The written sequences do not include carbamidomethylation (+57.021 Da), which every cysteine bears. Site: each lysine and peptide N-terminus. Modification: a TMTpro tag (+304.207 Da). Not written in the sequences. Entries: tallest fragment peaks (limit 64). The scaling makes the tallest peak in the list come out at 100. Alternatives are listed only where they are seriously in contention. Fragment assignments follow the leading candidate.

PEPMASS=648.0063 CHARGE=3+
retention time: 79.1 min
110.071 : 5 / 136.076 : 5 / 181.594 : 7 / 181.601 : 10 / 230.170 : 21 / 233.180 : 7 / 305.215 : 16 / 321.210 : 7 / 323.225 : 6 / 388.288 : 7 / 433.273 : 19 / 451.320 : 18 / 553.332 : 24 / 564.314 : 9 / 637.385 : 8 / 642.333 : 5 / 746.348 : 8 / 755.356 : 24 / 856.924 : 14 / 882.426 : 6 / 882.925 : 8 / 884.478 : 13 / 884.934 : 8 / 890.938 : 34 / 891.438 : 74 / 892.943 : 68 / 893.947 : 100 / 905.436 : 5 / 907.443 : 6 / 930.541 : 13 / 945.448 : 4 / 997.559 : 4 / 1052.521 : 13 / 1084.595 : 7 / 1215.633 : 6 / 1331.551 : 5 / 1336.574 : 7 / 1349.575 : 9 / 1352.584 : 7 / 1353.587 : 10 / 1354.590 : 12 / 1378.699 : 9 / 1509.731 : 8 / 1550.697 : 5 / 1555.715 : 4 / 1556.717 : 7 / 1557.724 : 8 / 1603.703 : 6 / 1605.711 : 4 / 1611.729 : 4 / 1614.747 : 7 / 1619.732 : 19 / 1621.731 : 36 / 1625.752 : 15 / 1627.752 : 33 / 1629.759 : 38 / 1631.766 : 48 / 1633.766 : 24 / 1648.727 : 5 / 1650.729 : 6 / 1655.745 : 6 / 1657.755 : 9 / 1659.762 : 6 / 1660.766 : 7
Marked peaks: y1 (451.320); y5 (884.478); y6 (997.559); y7 (1084.595); y8 (1215.633); y9 (1378.699); y10 (1509.731); b1 (433.273); b2 (564.314); b5 (945.448); precursor-NH3^3+ (642.333); Imm-Y (136.076); cleaved tag (305.215)
Candidates:
  QMYMSLPQGEK plus a sodium ion in place of a proton (+21.982 Da), site not determined (40%)
  none of these (60%)
Measured neutral mass: 1940.997 Da

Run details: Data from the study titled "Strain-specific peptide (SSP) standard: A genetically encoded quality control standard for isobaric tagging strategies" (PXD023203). Origin (species): Mus musculus. Conditions of this sample: material: liver; mixed channels: liver from 8 mouse strains (129S1/SvImJ, A/J, C57BL/6J, CAST/EiJ, NOD/ShiLtJ, NZO/HlLtJ, PWK/PhJ, WSB/EiJ). Digestion enzyme: trypsin. Data were collected with HCD fragmentation on Orbitrap Eclipse.